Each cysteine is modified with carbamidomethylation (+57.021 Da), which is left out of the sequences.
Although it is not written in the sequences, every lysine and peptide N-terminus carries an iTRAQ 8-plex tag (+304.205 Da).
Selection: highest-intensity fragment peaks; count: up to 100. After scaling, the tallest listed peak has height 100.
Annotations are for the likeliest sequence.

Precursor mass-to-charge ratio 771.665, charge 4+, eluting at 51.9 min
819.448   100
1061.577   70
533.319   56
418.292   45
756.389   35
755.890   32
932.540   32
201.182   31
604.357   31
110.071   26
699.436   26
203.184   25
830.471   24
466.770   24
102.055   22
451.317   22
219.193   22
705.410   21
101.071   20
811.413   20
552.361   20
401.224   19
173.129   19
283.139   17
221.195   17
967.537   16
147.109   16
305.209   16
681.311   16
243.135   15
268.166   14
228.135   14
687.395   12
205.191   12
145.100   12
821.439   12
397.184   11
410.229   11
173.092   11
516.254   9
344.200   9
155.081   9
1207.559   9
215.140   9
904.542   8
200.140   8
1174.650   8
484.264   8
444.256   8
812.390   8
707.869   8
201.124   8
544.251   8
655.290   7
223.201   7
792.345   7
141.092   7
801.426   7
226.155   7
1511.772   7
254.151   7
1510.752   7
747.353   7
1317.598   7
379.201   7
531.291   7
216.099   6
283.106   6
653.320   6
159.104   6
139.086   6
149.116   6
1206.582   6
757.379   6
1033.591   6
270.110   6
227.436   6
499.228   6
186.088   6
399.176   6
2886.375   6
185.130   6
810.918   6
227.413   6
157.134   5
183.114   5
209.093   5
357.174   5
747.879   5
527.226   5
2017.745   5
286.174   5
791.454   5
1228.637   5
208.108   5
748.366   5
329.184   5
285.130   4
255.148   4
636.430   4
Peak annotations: 451.317 (y1+), 552.361 (y2+), 699.436 (y3+), 830.471 (y4+), 967.537 (y5+), 484.264 (y5++), 1228.637 (y7+), 1510.752 (y10+), 755.890 (y10++), 418.292 (b1+), 533.319 (b2+), 604.357 (b3+), 705.410 (b4+), 819.448 (b5+), 932.540 (b6+), 1061.577 (b7+), 1174.650 (b8+), 810.918 (y11-H2O++), 811.413 (y11-NH3++), 687.395 (b4-H2O+), 801.426 (b5-H2O+), 791.454 (a5+), 904.542 (a6+), 155.081 (int PG), 173.092 (int AT), 173.129 (int TV-CO), 183.114 (int TV-H2O), 186.088 (int GQ), 200.140 (int NI-CO), 201.124 (int TV), 215.140 (int IE-CO), 216.099 (int TN), 228.135 (int NI), 243.135 (int IE), 268.166 (int LAT-H2O), 283.139 (int QPG), 286.174 (int LAT), 357.174 (int NIE), 397.184 (int PGQN), 399.176 (int NFH), 544.251 (int PGQNF), 681.311 (int PGQNFH), 101.071 (immonium Q), 102.055 (immonium E), 110.071 (immonium H), 305.209 (tag ion), 756.389 (y10++ isotope)
Top hit: LN(+0.98)ATNIELATVQPGQNFHMFTK - very high
Modified residues: deamidation on N2; From protein: Proteasome subunit alpha type (PSMA5, A0A452DZK5); Species: Capra hircus; Precursor neutral mass: 3082.631 Da; Residues the ladder does not order: A9-Q12, P13-Q15, N16-F17

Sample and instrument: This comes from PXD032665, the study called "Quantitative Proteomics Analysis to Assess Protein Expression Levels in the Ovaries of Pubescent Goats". Sample from Capra hircus. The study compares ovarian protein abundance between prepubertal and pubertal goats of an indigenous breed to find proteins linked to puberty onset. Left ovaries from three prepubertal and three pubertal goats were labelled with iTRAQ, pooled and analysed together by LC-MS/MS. Peptides were produced with trypsin as the protease. MS instrument: Q Exactive HF.